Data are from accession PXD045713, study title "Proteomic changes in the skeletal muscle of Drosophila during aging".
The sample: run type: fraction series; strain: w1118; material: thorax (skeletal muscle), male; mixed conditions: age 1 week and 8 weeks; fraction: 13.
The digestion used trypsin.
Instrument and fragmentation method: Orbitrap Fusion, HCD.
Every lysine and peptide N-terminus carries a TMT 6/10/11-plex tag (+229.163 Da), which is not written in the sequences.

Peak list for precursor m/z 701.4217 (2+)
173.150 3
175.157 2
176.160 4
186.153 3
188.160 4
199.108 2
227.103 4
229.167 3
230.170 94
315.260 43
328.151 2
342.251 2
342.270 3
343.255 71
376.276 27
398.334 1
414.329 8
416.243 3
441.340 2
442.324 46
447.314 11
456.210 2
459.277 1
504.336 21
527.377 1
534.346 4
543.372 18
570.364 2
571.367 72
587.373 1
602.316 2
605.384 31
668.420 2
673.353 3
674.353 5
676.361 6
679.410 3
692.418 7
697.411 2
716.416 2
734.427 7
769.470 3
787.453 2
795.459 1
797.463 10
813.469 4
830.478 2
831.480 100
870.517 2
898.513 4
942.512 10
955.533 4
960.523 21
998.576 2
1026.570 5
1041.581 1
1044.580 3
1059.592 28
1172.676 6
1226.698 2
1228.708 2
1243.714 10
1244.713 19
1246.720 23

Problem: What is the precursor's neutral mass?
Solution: By the relation M = (m/z − 1.00728) × 2, M is 1400.829 Da.

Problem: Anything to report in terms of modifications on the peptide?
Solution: No, there is none to report.

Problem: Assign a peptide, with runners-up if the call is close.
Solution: IVEPETGAK, probability 99%

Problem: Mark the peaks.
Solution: [(376.276, "y1+"), (447.314, "y2+"), (504.336, "y3+"), (605.384, "y4+"), (734.427, "y5+"), (831.480, "y6+"), (416.243, "y6++"), (960.523, "y7+"), (1059.592, "y8+"), (343.255, "b1+"), (442.324, "b2+"), (571.367, "b3+"), (668.420, "b4+"), (797.463, "b5+"), (898.513, "b6+"), (955.533, "b7+"), (1026.570, "b8+"), (587.373, "y4-H2O+"), (716.416, "y5-H2O+"), (813.469, "y6-H2O+"), (942.512, "y7-H2O+"), (1041.581, "y8-H2O+"), (315.260, "a1+"), (414.329, "a2+"), (543.372, "a3+"), (769.470, "a5+"), (870.517, "a6+"), (998.576, "a8+"), (692.418, "prec-H2O++"), (199.108, "int(EP-CO)"), (227.103, "int(EP)"), (328.151, "int(PET)"), (456.210, "int(PETGA)"), (230.170, "cleaved tag")]

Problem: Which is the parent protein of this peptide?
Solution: Lon protease homolog, mitochondrial (Lon, Q7KUT2), residues 290 to 298.

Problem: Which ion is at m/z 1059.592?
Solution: m/z 1059.592 is labelled y8+, which refers to the last 8 residues (VEPETGAK), charge 1+.

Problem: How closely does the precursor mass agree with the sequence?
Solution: With a calculated m/z of 701.4213, the error comes to +0.5 ppm.

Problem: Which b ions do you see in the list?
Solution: b1, b2, b3, b4, b5, b6, b7 and b8.